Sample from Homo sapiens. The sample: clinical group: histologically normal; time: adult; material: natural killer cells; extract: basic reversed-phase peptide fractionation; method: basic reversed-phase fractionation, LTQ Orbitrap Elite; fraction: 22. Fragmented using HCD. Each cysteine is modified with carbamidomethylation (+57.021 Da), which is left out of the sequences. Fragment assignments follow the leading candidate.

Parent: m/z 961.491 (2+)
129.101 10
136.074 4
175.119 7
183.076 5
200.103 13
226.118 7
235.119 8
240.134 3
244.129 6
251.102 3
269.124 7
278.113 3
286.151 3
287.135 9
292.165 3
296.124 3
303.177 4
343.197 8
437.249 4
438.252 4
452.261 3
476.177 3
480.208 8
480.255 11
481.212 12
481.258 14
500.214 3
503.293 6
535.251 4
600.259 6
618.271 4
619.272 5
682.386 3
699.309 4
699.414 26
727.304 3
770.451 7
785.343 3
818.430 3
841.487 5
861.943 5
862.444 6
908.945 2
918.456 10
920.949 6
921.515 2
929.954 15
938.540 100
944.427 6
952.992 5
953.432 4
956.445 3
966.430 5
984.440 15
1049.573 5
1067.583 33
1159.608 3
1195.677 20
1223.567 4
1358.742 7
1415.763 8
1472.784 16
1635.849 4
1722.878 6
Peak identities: 938.540 = y9+; 1067.583 = y10+; 699.414 = y6+; 1195.677 = y11+; 1472.784 = y14+; 984.440 = b9+; 200.103 = b2+; 287.135 = b3+; 1415.763 = y13+; 770.451 = y7+; 269.124 = b3-H2O+; 1358.742 = y12+; 175.119 = y1+; 1722.878 = y16+; 862.444 = y16++ M+1; 503.293 = y4+; 1049.573 = y10-H2O+; 966.430 = b9-H2O+; 861.943 = y16++; 183.076 = b2-NH3+; 841.487 = y8+; 1223.567 = b12+; 136.074 = immonium Y; 699.309 = a7+; 1635.849 = y15+; 303.177 = y2+; 278.113 = internal YGG; 682.386 = y6-NH3+; 292.165 = internal YK; 240.134 = internal PAA; 286.151 = y2-NH3+; 956.445 = a9+; 251.102 = internal SY; 818.430 = y15++; 727.304 = b7+; 921.515 = y9-NH3+
Possible identities: {"AQSYGGYKEPAAPVSIQR": "secure"}
Elemental formula: C85H132N24O27 | Calculated mass: 1920.9694 Da | Explained intensity: 67% | Bonds covered: 14 of 17 | Taxon: Homo sapiens | Neutral mass: 1920.967 Da | Order not fixed by the main ion series: A1-Q2, P13-V14, S15-I16